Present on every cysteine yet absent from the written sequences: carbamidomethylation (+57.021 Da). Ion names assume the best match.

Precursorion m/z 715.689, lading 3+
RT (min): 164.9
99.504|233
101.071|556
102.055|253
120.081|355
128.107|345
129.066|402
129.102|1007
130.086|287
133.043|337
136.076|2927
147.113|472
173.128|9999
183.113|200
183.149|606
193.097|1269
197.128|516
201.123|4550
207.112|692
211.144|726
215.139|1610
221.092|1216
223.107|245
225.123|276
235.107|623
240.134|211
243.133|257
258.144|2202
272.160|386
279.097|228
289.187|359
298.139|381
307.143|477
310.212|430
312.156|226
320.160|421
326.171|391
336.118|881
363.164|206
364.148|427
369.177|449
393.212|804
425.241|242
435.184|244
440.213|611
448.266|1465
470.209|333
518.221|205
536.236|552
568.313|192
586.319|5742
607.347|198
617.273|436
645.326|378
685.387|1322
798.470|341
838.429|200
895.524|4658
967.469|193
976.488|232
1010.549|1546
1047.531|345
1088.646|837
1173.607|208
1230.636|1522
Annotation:
147.113  y1
1088.646  y10
243.133  b2
129.102  y1-H2O
130.086  y1-NH3
225.123  b2-H2O
312.156  b3-H2O
102.055  a1
215.139  a2
101.071  imm Q
133.043  imm C(cam)
136.076  imm Y
Candidate sequences: {"EISSYSETCPGLAQYAIKK": "tentative, 60%", "another sequence or form": "tentative, 40%"}
Apparently also in the isolation window: TVGYDPIVPAEAAK (2+), giving b2 201.123, b3 258.144, y3 289.187, b5 536.236, y6 586.319, y7 685.387, y8 798.470, y9 895.524, y10 1010.549, y12 1230.636

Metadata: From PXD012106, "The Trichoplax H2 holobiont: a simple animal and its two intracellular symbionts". The sample material stems from Trichoplax sp. H2. Protease used: trypsin. For these measurements the instrument was Q Exactive and fragmentation was done by HCD.